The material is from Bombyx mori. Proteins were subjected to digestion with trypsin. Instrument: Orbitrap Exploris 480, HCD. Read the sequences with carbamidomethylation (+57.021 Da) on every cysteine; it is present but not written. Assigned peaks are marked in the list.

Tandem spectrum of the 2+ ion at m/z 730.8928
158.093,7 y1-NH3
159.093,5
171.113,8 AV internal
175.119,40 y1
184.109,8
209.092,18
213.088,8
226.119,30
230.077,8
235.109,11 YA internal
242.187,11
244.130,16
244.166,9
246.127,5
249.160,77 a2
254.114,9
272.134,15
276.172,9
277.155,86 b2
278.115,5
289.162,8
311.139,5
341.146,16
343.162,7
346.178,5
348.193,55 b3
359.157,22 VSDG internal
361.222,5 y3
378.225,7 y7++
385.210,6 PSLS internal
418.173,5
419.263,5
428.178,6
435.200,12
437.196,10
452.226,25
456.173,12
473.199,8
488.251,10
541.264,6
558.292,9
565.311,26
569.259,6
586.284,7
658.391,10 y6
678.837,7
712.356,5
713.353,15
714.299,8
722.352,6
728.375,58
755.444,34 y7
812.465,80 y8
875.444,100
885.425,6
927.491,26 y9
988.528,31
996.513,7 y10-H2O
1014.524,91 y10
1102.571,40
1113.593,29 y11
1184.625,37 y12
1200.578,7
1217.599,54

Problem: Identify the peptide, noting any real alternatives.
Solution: LYAVSDGPPSLSVR [0.99]

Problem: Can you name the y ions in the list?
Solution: y1, y3, y6, y7, y8, y9, y10, y11 and y12.

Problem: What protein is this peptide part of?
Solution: Glutathione S-transferase (bmgstu2, A9XI30), residues 5 to 18.